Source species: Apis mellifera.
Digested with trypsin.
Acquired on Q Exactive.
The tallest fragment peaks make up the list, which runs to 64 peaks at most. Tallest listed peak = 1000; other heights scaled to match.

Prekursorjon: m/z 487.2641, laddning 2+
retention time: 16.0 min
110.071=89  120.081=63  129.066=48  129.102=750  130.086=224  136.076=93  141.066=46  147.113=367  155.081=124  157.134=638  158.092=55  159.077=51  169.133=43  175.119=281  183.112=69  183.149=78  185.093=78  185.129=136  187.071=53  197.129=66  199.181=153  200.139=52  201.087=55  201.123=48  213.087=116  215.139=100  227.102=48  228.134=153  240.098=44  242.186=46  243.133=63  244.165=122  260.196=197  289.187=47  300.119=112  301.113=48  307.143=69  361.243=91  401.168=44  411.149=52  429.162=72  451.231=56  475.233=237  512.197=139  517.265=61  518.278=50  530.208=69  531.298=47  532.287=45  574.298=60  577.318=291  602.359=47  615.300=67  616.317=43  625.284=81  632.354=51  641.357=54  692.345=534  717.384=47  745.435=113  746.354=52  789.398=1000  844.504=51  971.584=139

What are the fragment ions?
  147.113 y(1) +K
  260.196 y(2) +L
  361.243 y(3) +T
  577.318 y(5) +SE
  692.345 y(6) +D
  789.398 y(7) +P
  185.129 b(2) +AL
  129.102 y(1)-H2O
  130.086 y(1)-NH3
  242.186 y(2)-H2O
  157.134 a(2)
  185.093 internal PD-CO
  197.129 internal TL-H2O
  213.087 internal PD
  215.139 internal TL
  300.119 internal PDS
  429.162 internal PDSE
  530.208 internal PDSET

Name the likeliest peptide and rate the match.
ALPDSETLK
Estimated probability: 0.99

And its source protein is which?
Mediator of RNA polymerase II transcription subunit 20 (725146, A0A7M7L8Y5), residues 239 to 247.

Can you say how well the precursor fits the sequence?
With a calculated m/z of 487.2637, the error comes to +0.9 ppm.

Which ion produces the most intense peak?
m/z 789.398 is assigned as y(7), that is, the last 7 residues (PDSETLK), charge 1+.